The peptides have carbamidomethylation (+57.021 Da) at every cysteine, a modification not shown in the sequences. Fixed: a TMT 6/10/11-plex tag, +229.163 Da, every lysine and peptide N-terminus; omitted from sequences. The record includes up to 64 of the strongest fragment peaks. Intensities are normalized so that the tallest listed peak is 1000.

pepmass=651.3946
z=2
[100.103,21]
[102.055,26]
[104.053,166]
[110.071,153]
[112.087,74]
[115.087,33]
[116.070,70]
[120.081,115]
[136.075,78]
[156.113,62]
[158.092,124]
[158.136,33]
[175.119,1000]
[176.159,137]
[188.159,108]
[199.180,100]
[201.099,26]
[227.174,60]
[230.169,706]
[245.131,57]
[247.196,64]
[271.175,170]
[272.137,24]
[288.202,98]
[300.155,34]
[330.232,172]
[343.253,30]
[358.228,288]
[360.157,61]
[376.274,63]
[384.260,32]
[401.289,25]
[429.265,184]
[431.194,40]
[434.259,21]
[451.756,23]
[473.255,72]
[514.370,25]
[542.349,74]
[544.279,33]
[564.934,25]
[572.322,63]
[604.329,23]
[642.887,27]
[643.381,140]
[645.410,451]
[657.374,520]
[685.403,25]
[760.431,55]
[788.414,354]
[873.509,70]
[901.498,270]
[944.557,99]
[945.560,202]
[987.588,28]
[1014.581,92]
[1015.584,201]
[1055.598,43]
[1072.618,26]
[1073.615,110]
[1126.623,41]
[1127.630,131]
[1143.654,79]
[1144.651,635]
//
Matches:
1. QAIDMLLIR (99%)
PTMs: only the fixed ones
Molecular formula: C55[13C]4H105N14[15N]O15S
Mass error: +0.5 ppm
Matched intensity: 64%
Protein: RNA helicase (NEMVEDRAFT_v1g213621, A7SKC8)
Location: 47-55
Organism: Nematostella vectensis
Observed mass: 1300.775 Da
Fragment matches: {"175.119": "y1", "288.202": "y2", "401.289": "y3", "514.370": "y4", "645.410": "y5", "760.431": "y6", "944.557": "y8", "358.228": "b1", "429.265": "b2", "542.349": "b3", "657.374": "b4", "788.414": "b5", "901.498": "b6", "1014.581": "b7", "158.092": "y1-NH3", "271.175": "y2-NH3", "384.260": "y3-NH3", "330.232": "a1", "873.509": "a6", "199.180": "LL-CO internal", "227.174": "LL internal", "245.131": "ML internal", "300.155": "AID internal", "360.157": "IDM internal", "431.194": "AIDM internal", "104.053": "M immonium", "112.087": "R-NH3 immonium", "230.169": "tag ion"}

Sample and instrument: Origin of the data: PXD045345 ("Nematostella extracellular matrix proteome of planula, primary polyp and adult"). Species sampled: Nematostella vectensis. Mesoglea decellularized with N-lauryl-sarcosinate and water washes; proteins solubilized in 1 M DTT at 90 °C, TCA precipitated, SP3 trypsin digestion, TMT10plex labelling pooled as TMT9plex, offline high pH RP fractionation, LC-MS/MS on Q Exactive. Conditions of this sample: material: decellularized mesoglea (extracellular matrix). Proteins were digested with trypsin. MS used: Q Exactive.